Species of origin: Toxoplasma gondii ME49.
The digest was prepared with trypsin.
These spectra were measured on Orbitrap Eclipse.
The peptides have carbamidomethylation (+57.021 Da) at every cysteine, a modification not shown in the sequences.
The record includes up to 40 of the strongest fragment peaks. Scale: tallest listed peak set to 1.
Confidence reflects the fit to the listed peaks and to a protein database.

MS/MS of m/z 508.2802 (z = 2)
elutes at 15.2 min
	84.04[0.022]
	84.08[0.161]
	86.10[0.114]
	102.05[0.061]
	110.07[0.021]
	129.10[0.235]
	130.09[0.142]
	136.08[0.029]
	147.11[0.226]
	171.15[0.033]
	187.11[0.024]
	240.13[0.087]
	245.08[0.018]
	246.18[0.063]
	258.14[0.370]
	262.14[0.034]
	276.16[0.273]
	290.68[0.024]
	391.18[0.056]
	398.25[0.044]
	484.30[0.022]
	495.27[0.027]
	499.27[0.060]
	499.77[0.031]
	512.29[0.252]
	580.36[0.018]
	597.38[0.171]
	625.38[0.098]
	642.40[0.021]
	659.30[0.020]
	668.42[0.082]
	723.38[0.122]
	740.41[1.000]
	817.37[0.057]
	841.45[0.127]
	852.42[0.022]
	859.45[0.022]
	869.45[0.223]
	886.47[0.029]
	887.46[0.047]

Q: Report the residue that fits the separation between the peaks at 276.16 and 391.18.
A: The peaks are 115.02 apart, matching aspartate (D) with residue mass 115.03.

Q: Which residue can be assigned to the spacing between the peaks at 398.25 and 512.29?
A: Between the peaks lies a gap of 114.04, matching asparagine (N), for which the residue mass is 114.04.

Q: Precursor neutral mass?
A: 1014.546 Da, found by subtracting 1.00728 from the m/z and multiplying the difference by 2.

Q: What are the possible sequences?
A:
* RLGANIDEK (confidence 0.99)

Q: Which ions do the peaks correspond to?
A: y1 (147.11) | y2 (276.16) | y3 (391.18) | y8 (859.45) | b4 (398.25) | b5 (512.29) | b6 (625.38) | b7 (740.41) | b8 (869.45) | y1-18 (129.10) | y1-17 (130.09) | y2-18 (258.14) | b5-17 (495.27) | b7-17 (723.38) | b8-17 (852.42) | a5 (484.30) | a6 (597.38) | a8 (841.45) | p-18^2+ (499.27) | p-17^2+ (499.77) | int(DE) (245.08) | imm(E-18) (84.04) | imm(K-17) (84.08) | imm(L/I) (86.10) | imm(E) (102.05)

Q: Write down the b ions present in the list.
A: b4, b5, b6, b7 and b8.